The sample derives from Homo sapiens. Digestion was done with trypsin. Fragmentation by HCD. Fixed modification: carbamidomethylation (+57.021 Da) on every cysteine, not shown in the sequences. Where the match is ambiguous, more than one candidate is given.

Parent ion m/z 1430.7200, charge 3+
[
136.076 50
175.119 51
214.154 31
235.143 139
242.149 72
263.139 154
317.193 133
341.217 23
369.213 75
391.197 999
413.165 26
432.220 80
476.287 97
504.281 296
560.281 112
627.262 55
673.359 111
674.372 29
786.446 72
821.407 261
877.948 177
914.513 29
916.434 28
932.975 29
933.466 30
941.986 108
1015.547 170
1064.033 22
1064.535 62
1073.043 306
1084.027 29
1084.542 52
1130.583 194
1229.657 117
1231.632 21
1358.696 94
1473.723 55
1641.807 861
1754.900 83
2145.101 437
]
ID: YPHMLSVKN(deam)CFIRGSVVRYVQLPADEVDTQLLQDAAR
Chance of being right: 0.50
Competing matches: YPHMLSVKNCFIRGSVVRYVQ(deam)LPADEVDTQLLQDAAR [0.20]; YPHMLSVKNCFIRGSVVRYVQLPADEVDTQLLQDAAR at M+1 [0.20]
Protein match: U6 snRNA-associated Sm-like protein LSm2 (LSM2, Q9Y333) | Position in protein: 51-87 | Protein's organism: Homo sapiens | Neutral mass: 4289.138 Da
Labelled peaks for the first candidate: 175.119 -> y1 | 317.193 -> y3 | 432.220 -> y4 | 560.281 -> y5 | 673.359 -> y6 | 786.446 -> y7 | 914.513 -> y8 | 1015.547 -> y9 | 1130.583 -> y10 | 1229.657 -> y11 | 1358.696 -> y12 | 1473.723 -> y13 | 1641.807 -> y15 | 821.407 -> y15^2+ | 1754.900 -> y16 | 877.948 -> y16^2+ | 941.986 -> y17^2+ | 2145.101 -> y19 | 1073.043 -> y19^2+ | 932.975 -> y17-H2O^2+ | 933.466 -> y17-NH3^2+ | 1064.033 -> y19-H2O^2+ | 1064.535 -> b18-H2O^2+ | 214.154 -> int QL-CO | 235.143 -> int YV-CO | 242.149 -> int QL | 263.139 -> int YV | 341.217 -> int VQL | 391.197 -> int YVQ | 413.165 -> int PADE | 504.281 -> int YVQL | 627.262 -> int PADEVD | 136.076 -> Y immonium